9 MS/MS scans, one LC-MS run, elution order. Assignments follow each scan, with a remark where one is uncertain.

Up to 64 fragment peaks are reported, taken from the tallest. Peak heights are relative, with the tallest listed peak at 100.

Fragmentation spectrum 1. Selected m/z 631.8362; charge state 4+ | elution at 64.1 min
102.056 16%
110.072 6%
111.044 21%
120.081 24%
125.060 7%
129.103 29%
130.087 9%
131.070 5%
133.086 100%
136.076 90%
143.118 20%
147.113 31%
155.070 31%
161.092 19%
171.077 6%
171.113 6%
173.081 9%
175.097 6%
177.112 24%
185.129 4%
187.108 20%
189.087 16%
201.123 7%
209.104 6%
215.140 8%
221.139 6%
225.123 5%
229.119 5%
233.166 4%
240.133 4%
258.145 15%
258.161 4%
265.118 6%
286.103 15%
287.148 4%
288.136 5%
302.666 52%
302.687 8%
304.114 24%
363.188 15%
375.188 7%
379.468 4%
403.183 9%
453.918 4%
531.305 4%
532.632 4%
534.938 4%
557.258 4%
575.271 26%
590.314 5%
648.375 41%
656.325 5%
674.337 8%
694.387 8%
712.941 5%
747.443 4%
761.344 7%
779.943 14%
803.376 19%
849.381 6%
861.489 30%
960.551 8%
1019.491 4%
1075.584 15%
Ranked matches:
- AHGHTAVEYGIGFRPGVALNLSEK selected as M+1 (confidence 90%)
Calculated mass: 2522.3030 Da
Explained intensity: 36%
Fragment ions: immonium E at 102.056, immonium H at 110.072, immonium F at 120.081, y1-H2O at 129.103, y1-NH3 at 130.087, immonium Y at 136.076, y1 at 147.113, b2 at 209.104, y2-H2O at 258.145, y5-NH3^2+ at 287.148, b6^2+ at 288.136, y3 at 363.188, a4 at 375.188, b4 at 403.183, b6-H2O at 557.258, b6 at 575.271, y5 at 590.314, b7-H2O at 656.325, b7 at 674.337, y13^2+ at 694.387, b8 at 803.376

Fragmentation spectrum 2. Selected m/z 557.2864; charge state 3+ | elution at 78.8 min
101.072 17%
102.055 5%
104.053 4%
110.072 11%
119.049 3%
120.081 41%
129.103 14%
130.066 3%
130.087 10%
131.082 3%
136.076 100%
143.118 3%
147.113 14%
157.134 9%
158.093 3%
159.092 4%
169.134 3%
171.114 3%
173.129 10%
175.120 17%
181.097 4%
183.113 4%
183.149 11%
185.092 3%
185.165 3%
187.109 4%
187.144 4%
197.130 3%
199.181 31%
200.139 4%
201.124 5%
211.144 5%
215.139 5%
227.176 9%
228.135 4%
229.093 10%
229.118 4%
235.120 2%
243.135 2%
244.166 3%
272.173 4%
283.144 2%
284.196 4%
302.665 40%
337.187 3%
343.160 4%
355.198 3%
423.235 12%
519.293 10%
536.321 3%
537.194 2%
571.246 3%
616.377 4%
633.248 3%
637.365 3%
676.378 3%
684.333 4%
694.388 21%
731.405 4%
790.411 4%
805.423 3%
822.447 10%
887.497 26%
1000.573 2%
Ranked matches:
- NNNLDLYQGTITFR selected as M+1 (confidence 99%)
Calculated mass: 1667.8267 Da
Explained intensity: 51%
Fragment ions: immonium Q at 101.072, immonium F at 120.081, immonium Y at 136.076, y1-NH3 at 158.093, y1 at 175.120, internal TI-CO at 187.144, internal TI-H2O at 197.130, internal NL-CO at 200.139, internal LD-CO at 201.124, internal TI at 215.139, internal NL at 228.135, b2 at 229.093, internal LD at 229.118, internal NLD at 343.160, y3 at 423.235, y4-NH3 at 519.293, y4 at 536.321, b5 at 571.246, y5 at 637.365, y6-H2O at 676.378, b6 at 684.333, y6 at 694.388, y7-NH3 at 805.423, y7 at 822.447

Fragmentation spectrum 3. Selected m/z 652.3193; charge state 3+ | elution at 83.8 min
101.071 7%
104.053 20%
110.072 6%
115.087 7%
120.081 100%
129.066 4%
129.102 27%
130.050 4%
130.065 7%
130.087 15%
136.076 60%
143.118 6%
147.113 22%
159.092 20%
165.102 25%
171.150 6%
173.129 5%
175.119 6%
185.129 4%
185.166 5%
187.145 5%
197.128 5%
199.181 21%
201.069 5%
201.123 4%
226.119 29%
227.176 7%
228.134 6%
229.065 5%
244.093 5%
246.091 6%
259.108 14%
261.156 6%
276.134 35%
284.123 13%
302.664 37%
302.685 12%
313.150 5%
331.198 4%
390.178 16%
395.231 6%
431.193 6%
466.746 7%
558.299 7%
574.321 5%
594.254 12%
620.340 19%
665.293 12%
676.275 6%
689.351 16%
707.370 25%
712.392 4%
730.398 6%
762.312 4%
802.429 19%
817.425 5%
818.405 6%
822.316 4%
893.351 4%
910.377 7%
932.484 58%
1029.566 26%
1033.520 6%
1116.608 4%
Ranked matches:
- MNPGQ[Deamidated]FYALPQSPQTFK (confidence 75%)
- MN[Deamidated]PGQFYALPQSPQTFK (confidence 15%)
Fragment ions (first sequence): immonium Q at 101.071, immonium M at 104.053, immonium F at 120.081, y1-H2O at 129.102, y1-NH3 at 130.087, immonium Y at 136.076, y1 at 147.113, internal AL at 185.129, internal PQ at 226.119, b2-NH3 at 229.065, b2 at 246.091, internal PGQ[Deamidated] at 284.123, internal PQS at 313.150, y3 at 395.231, internal PGQ[Deamidated]F at 431.193, y8^2+ at 466.746, internal PGQ[Deamidated]FY at 594.254, y5 at 620.340, internal PGQ[Deamidated]FYA at 665.293, b6 at 676.275, y6 at 707.370, y7-H2O at 817.425, y7-NH3 at 818.405, b7-NH3 at 822.316, b8-NH3 at 893.351, b8 at 910.377, y8 at 932.484, y10 at 1116.608

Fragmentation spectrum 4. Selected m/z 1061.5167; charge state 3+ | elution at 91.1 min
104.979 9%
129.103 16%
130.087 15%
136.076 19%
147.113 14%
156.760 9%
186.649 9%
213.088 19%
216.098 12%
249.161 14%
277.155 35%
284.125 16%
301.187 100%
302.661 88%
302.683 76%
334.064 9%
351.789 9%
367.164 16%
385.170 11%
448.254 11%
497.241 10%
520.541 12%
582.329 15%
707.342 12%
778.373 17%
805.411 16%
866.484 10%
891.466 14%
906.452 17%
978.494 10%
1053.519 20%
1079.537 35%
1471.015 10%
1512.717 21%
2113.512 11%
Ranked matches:
- NTSQYIIDGGGTTPDVPGETVTSLNESFPGK selected as M+1 (confidence 90%)
Calculated mass: 3180.5099 Da
Explained intensity: 41%
Fragment ions: y1-H2O at 129.103, y1-NH3 at 130.087, immonium Y at 136.076, y1 at 147.113, b2 at 216.098, internal PGE at 284.125, y3 at 301.187, internal PGET at 385.170, y4 at 448.254, b6 at 707.342, y7 at 778.373, y8 at 891.466, y9 at 978.494, y10 at 1079.537

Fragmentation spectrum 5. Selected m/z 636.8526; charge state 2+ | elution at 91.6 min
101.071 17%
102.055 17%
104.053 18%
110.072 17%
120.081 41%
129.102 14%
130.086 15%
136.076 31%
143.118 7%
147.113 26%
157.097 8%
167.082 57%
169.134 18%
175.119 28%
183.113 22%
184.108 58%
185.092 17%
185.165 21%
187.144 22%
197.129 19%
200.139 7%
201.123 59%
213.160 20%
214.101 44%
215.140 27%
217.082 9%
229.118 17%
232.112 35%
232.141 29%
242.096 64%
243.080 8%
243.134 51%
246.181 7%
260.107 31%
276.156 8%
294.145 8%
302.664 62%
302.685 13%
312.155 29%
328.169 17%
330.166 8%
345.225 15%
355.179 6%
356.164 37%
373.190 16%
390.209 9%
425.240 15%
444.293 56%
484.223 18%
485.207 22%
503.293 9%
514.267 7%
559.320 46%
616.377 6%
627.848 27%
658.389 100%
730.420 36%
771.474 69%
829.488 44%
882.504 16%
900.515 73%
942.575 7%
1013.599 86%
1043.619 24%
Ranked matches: unidentified

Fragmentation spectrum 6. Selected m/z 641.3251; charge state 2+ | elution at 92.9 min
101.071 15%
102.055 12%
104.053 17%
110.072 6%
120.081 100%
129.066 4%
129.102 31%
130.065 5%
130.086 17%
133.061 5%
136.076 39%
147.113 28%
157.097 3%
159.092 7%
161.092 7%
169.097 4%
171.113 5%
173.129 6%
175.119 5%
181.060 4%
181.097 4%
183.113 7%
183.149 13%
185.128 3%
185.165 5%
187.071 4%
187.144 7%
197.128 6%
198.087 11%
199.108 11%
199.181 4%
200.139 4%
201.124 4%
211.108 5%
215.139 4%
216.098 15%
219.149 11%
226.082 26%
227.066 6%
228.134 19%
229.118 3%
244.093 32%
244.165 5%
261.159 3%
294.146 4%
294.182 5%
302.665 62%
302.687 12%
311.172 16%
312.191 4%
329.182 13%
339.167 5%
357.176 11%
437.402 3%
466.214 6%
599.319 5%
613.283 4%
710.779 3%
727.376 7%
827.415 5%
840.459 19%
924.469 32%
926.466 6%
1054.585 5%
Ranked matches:
- QDIPTLFMGMK selected as M+1 (confidence 99%)
Calculated mass: 1279.6305 Da
Explained intensity: 55%
Fragment ions: a1 at 101.071, immonium M at 104.053, immonium F at 120.081, y1-H2O at 129.102, y1-NH3 at 130.086, y1 at 147.113, internal PT-CO at 171.113, internal PT-H2O at 181.097, internal TL-CO at 187.144, internal TL-H2O at 197.128, internal PT at 199.108, internal DI-CO at 201.124, internal TL at 215.139, a2 at 216.098, b2-H2O at 226.082, b2-NH3 at 227.066, internal DI at 229.118, b2 at 244.093, internal LF at 261.159, internal IPT-H2O at 294.182, internal IPT at 312.191, a3 at 329.182, b3-H2O at 339.167, b3 at 357.176, y4 at 466.214, y5 at 613.283, y7 at 827.415, y8 at 924.469

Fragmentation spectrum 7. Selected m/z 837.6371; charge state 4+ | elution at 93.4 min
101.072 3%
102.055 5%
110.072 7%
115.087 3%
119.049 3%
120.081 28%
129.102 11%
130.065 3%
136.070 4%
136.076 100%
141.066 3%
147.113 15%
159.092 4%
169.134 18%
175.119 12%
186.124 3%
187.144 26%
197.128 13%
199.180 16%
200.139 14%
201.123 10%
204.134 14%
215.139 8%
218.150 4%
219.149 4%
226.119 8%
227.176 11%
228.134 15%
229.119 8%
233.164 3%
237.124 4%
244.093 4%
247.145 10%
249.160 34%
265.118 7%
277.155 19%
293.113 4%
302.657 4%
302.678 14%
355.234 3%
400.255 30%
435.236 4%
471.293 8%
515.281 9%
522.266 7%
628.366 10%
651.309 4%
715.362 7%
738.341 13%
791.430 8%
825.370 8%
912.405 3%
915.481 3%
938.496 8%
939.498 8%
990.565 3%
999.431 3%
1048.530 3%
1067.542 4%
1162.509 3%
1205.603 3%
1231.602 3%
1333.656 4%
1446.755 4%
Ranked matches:
- IYLDYVMNHTGTAHPWFTEASSSSESPYR selected as M+1 (confidence 85%)
Calculated mass: 3345.5037 Da
Explained intensity: 39%
Fragment ions: immonium E at 102.055, immonium H at 110.072, immonium F at 120.081, immonium Y at 136.076, immonium W at 159.092, y1 at 175.119, a2 at 249.160, b2 at 277.155, y3 at 435.236, y4 at 522.266, y5 at 651.309, y6 at 738.341, y7 at 825.370, y8 at 912.405, y9 at 999.431

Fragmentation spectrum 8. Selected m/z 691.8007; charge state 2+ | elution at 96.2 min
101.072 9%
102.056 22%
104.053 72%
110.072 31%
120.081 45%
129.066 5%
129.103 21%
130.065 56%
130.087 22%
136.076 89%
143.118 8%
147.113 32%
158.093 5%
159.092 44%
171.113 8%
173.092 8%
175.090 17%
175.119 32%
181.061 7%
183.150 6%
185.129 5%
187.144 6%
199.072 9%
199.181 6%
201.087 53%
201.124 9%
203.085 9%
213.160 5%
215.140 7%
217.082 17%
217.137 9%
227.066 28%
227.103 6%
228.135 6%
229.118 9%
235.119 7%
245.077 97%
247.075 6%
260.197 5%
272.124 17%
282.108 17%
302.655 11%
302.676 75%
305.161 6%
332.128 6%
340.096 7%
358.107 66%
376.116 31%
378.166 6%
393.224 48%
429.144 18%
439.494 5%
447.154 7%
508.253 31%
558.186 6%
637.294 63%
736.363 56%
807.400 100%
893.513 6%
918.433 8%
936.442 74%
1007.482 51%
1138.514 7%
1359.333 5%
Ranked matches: not identified

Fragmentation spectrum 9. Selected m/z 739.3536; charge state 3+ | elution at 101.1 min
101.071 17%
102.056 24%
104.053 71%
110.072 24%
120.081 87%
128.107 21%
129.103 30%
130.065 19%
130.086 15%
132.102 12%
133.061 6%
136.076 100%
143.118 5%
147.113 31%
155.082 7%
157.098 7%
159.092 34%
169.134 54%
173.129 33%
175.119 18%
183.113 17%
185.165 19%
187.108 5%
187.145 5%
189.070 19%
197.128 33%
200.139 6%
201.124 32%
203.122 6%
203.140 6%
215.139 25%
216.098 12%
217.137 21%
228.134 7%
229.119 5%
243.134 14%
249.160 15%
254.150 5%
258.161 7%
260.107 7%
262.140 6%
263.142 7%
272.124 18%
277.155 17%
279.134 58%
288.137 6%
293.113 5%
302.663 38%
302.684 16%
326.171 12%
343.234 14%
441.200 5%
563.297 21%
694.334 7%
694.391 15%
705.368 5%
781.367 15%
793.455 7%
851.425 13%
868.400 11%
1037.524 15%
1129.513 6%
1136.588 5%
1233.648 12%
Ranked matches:
- VTMQNLFHDGGFSSMGMSLR selected as M+1 (confidence 85%)
- VTMQN[Deamidated]LFHDGGFSSMGMSLR (confidence 5%)
Deamidation and a 13C precursor both add about 1 Da.
Calculated mass: 2214.0020 Da
Explained intensity: 30%
Fragment ions (first sequence): immonium Q at 101.071, immonium M at 104.053, immonium H at 110.072, immonium F at 120.081, a2 at 173.129, y1 at 175.119, b2-H2O at 183.113, b2 at 201.124, y5 at 563.297, y6 at 694.334, y7 at 781.367, y8 at 868.400, y11 at 1129.513

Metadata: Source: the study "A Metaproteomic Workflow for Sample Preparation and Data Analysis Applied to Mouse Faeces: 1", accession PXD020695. Methodological study of metaproteomics on mouse faeces, assessing sample preparation (with or without low speed centrifugation to remove debris) and data analysis strategies such as metagenome-derived versus single-organism databases and one- versus two-step searches. Metaproteome results are compared with metagenome taxonomy and function. Experimental condition: organism: mouse gut metagenome; material: faeces. The peptides result from digestion with trypsin. Spectra were recorded on Q Exactive HF using HCD fragmentation.